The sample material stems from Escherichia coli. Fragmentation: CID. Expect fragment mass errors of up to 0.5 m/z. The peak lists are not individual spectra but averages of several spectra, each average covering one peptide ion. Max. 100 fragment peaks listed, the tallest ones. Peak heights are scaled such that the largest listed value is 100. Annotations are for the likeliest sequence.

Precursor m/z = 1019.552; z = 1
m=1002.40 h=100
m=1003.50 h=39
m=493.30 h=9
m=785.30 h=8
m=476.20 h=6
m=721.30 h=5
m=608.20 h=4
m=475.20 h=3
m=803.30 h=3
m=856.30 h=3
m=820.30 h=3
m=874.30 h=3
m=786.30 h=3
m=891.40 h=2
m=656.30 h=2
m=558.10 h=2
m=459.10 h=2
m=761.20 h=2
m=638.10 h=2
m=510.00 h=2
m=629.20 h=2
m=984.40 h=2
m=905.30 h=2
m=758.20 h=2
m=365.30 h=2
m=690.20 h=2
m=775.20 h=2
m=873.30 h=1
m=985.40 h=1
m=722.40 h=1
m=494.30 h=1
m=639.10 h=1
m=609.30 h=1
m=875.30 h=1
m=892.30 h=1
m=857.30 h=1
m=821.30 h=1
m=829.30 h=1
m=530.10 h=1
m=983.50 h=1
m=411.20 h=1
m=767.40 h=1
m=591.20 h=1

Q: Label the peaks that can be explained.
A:
mz,ion
493.30,y4
608.20,y5 +D
721.30,y6 +L
891.40,y8 +AV
785.30,b7-NH3
1002.40,prec-NH3
494.30,y4 M+1
609.30,y5 M+1
722.40,y6 M+1
786.30,b7-NH3 M+1
892.30,y8 M+1

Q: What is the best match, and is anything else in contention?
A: QAVLDQFAK - 0.99

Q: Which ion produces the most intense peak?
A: m/z 1002.40 is labelled prec-NH3, which refers to the whole peptide after loss of ammonia.

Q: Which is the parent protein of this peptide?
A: Probable quinol monooxygenase YgiN (ygiN, P0ADU2), residues 18 to 26.